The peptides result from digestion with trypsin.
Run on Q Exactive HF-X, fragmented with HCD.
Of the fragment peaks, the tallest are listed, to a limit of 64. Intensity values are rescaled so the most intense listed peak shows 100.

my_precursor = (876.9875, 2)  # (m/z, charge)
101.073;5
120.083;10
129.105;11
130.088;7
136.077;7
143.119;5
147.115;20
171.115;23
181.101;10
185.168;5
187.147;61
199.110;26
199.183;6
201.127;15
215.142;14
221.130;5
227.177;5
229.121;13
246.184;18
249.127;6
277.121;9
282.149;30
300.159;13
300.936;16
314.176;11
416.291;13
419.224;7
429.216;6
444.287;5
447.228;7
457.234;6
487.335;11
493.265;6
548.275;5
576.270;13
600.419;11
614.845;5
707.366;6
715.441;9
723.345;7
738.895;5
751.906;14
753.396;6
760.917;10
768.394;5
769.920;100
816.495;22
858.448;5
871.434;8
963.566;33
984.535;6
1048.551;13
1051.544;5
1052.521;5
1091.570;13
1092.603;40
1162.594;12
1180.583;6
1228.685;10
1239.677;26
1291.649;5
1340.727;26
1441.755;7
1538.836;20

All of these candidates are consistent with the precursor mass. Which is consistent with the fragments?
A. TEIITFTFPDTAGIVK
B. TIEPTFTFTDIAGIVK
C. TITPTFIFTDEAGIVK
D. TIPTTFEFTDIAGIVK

Pick D, TIPTTFEFTDIAGIVK. A count of matched b and y ions gives 4 for A, 10 for B, 9 for C and 14 for D.

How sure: 0.99
Peak assignments: 120.083 is imm. F, 129.105 is y1-H2O, 130.088 is y1-NH3, 143.119 is internal GI-CO, 147.115 is y1, 171.115 is internal GI, 181.101 is internal PT-H2O, 187.147 is a2, 199.110 is internal PT, 201.127 is internal DI-CO, 215.142 is b2, 221.130 is internal TF-CO, 229.121 is internal DI, 246.184 is y2, 249.127 is internal TF, 277.121 is internal FE, 282.149 is internal PTT-H2O, 300.159 is internal PTT, 416.291 is y4, 447.228 is internal PTTF, 487.335 is y5, 576.270 is internal PTTFE, 600.419 is y6, 715.441 is y7, 723.345 is internal PTTFEF, 760.917 is y14-H2O^2+, 769.920 is y14^2+, 816.495 is y8, 963.566 is y9, 1092.603 is y10, 1239.677 is y11, 1340.727 is y12, 1441.755 is y13, 1538.836 is y14